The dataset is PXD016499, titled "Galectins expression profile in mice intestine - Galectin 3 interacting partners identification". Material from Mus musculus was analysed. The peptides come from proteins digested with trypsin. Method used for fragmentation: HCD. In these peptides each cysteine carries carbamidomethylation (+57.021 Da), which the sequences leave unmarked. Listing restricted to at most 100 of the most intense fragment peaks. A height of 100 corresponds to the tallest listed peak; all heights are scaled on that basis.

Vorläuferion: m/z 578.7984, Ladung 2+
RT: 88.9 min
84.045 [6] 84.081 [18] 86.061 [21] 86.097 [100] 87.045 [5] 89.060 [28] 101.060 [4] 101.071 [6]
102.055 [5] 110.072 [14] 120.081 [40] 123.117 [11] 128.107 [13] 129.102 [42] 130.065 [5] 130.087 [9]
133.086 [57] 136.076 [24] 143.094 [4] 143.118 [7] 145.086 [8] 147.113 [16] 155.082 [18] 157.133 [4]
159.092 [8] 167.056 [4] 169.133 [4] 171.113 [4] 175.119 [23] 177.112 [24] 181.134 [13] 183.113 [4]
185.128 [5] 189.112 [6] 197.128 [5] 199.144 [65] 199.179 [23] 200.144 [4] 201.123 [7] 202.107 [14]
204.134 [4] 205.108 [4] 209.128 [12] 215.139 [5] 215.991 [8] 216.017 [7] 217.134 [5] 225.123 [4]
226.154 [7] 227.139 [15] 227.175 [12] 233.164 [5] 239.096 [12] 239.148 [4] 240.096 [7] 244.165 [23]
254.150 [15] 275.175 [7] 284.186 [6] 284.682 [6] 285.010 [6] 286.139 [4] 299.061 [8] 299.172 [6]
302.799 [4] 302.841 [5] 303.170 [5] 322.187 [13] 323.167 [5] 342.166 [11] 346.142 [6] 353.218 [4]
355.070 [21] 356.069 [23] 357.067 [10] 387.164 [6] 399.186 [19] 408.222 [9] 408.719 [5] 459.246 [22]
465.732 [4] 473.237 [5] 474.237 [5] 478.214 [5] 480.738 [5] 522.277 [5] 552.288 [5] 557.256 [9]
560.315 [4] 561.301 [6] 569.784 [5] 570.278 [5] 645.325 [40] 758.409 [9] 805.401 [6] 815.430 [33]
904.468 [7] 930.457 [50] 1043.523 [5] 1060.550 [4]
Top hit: [Acetyl]-ALDGLWHFR
Confidence in the match: 80%
Competing matches: none found
Annotated peaks: imm. L/I at 86.097, a2 at 199.144, y7 at 930.457, y4 at 645.325, imm. F at 120.081, y6 at 815.430, y1 at 175.119, y3 at 459.246, a1 at 86.061, b4 at 399.186, b2 at 227.139, imm. H at 110.072, y2 at 322.187, b2-H2O at 209.128, b3 at 342.166, y5 at 758.409, y6^2 at 408.222, imm. W at 159.092, int GL-CO at 143.118, y8^2 at 522.277, y4^2 at 323.167, int LDG at 286.139, y7^2 at 465.732, int GL at 171.113